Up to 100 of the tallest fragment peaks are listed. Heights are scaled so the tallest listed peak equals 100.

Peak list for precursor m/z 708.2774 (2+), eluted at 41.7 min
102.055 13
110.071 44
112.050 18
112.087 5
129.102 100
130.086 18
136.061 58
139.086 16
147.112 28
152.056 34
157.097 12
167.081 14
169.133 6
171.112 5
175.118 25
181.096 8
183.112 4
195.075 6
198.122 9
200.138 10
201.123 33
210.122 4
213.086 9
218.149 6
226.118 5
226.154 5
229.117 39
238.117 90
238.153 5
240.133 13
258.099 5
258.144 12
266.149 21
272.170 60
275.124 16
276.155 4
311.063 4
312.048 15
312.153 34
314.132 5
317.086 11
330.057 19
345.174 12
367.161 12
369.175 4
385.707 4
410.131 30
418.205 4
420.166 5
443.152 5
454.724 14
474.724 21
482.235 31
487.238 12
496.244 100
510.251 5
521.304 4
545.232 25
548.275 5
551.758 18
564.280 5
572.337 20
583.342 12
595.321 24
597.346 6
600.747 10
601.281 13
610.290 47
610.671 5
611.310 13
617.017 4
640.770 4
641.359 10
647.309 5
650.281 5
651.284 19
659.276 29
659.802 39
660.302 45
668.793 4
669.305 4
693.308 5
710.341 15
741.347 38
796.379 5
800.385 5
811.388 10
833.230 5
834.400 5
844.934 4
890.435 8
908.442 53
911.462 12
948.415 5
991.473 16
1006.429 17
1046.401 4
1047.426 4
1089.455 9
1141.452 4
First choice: VET[Phospho]PTDIHS[Phospho]EK
How sure: 0.99
Modifications: phosphorylation on T3 and phosphorylation on S9 | Formula: C53H88N14O27P2 | Monoisotopic mass: 1414.5419 Da | Precursor mass error: -1.1 ppm | Explained intensity: 34% | Observed mass: 1414.540 Da
Fragment assignments: Imm-E 102.055 | Imm-H 110.071 | y1-H2O+ 129.102 | y1-NH3+ 130.086 | y1+ 147.112 | a2+ 201.123 | b2+ 229.117 | y2-H2O+ 258.144 | y2+ 276.155 | b3-H3PO4+ 312.153 | internal PTD 314.132 | y3-H3PO4+ 345.174 | b3+ 410.131 | y3+ 443.152 | y8-H3PO4++ 454.724 | y4-H3PO4+ 482.235 | b5-H3PO4+ 510.251 | y9-H3PO4++ 545.232 | internal PTDIH 564.280 | y5-H3PO4+ 595.321 | y6-H3PO4+ 710.341 | y7-H3PO4+ 811.388 | y8-H3PO4+ 908.442 | y8+ 1006.429 | y9-H3PO4+ 1089.455

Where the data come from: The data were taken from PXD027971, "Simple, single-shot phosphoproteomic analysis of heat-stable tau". The study's record names Macaca mulatta and Rattus norvegicus. Protease used: trypsin. The instrument in this experiment was Q Exactive.